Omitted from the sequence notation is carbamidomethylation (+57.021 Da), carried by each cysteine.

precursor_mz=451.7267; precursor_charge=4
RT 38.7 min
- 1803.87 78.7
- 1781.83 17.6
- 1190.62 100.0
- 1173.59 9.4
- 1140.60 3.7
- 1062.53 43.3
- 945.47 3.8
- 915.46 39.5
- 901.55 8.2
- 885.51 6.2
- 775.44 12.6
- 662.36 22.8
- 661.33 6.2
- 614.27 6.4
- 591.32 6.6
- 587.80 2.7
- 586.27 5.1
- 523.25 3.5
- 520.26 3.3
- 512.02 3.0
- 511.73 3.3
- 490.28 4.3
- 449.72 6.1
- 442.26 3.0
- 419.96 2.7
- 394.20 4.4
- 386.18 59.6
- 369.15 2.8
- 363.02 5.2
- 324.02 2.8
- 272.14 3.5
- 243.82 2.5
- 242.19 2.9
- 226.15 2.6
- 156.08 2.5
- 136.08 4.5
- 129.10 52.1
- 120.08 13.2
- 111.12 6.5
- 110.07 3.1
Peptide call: RDNPMKFPCQRRAQ (probable, 90%)
Molecular formula: C74H122N28O21S2 | Monoisotopic mass: 1802.8781 Da | Precursor mass error: -0.2 ppm | Matched intensity: 66% | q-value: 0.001 | Source protein: Complement C3 (C3, Q2UVX4) | Location: 697-710
Annotated peaks: Imm-F (120.08); b2 (272.14); b3-NH3 (369.15); b3 (386.18); y7-NH3++ (449.72); y8-NH3++ (523.25); a5 (586.27); b5 (614.27); y10++ (661.33); y7 (915.46); y8 (1062.53); y9-NH3 (1173.59); y9 (1190.62); prec (1803.87)

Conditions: Species listed for the study: Homo sapiens and Mus musculus. No protease step here; the peptides were measured undigested. Measurements were performed with Q Exactive as the instrument.